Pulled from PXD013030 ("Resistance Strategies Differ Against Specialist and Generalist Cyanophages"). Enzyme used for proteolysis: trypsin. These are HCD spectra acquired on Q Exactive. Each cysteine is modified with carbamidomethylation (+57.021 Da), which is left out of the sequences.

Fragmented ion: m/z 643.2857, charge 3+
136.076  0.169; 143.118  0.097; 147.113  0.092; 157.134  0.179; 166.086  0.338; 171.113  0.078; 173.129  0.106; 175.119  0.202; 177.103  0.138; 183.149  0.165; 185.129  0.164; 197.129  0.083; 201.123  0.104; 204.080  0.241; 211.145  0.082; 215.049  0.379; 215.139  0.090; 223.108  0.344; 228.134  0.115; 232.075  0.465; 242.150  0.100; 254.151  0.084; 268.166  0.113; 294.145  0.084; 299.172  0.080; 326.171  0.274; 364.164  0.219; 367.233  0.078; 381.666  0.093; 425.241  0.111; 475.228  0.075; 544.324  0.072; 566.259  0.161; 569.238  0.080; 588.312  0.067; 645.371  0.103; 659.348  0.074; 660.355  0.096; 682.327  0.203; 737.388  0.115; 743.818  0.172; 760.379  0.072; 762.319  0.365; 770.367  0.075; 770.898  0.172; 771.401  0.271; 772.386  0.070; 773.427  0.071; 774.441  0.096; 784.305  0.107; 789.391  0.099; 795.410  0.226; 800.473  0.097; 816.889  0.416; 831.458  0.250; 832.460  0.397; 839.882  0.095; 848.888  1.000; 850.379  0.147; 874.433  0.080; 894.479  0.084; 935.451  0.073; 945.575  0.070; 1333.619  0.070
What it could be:
  ACPLDVLEM[Oxidation]VPWDGCK, carrying a sodium ion in place of a proton (+21.982 Da) at an undetermined site (40%)
Neutral mass: 1926.835 Da
Peak labels: y(14)++ = 848.89, b(2)+ = 232.08, y(14)-CH4SO++ = 816.89, y(6)+ = 762.32, PLD internal = 326.17, a(2)+ = 204.08, y(3)+ = 364.16, y(12)++ = 743.82, y(14)+++ = 566.26, PLDV internal = 425.24, y(14)-H2O++ = 839.88, y(6)++ = 381.67, y(1)+ = 147.11